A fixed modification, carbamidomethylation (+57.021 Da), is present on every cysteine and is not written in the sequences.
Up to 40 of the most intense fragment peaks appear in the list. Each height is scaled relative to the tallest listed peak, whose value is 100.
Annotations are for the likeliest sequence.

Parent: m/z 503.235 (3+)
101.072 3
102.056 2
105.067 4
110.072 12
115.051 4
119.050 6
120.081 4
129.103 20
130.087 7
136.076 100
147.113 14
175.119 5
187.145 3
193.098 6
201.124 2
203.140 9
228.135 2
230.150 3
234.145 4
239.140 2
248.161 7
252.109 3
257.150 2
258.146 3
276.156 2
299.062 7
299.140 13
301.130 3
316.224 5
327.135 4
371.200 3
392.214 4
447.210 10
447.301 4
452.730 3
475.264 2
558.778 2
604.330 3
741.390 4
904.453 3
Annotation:
ion	m/z
y1	147.113
y2	248.161
y5	604.330
y6	741.390
y6(2+)	371.200
y7	904.453
y7(2+)	452.730
b2	115.051
y1-18	129.103
y1-17	130.087
y2-18	230.150
int. NL	228.135
int. HN	252.109
int. YY-28	299.140
int. YH	301.130
int. YY	327.135
imm E	102.056
imm H	110.072
imm Y	136.076
Likeliest peptide: GGYYYYHNLETK 99%
Explained intensity: 70%; Observed mass: 1506.683 Da; Order not fixed by the main ion series: N8-E10

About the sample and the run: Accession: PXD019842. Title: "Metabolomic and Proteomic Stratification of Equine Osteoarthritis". Sample organism: Equus caballus. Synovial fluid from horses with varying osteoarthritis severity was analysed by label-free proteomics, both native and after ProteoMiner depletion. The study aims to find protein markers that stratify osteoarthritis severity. The protein sample was treated with trypsin for digestion. Acquisition instrument: Q Exactive.